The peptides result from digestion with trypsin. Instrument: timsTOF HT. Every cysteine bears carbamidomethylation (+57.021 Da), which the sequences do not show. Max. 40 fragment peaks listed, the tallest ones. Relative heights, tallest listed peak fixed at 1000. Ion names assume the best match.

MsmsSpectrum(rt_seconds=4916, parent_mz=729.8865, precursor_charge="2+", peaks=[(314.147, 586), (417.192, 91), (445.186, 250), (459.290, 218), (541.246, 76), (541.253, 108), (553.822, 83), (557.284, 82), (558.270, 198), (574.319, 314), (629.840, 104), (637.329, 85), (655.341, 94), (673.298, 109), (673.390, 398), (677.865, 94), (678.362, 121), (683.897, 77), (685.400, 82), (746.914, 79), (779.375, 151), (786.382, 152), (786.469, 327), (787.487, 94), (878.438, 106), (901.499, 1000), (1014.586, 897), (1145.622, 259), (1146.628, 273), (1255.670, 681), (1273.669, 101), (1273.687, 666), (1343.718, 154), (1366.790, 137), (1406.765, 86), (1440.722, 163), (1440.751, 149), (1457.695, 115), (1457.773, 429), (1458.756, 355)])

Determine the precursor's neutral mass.
It is 1457.758 Da, since (m/z − 1.00728) × 2 gives that value.

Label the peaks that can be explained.
314.147 → b3
417.192 → a4
445.186 → b4
459.290 → y4
541.246 → b5-NH3
558.270 → b5
574.319 → y5
673.298 → b6
673.390 → y6
786.382 → b7
786.469 → y7
901.499 → y8
1014.586 → y9
1145.622 → y10
1146.628 → y10 isotope
1255.670 → y11-H2O
1273.687 → y11
1458.756 → prec

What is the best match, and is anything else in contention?
NAQMLDLVDQALK
Chance of being right: 99%
Could also be: none close

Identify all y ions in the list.
y4, y5, y6, y7, y8, y9, y10 and y11.

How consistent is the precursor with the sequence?
Theoretical m/z 729.8847; mass error +2.5 ppm.

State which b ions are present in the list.
b3, b4, b5, b6 and b7.

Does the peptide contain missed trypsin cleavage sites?
No.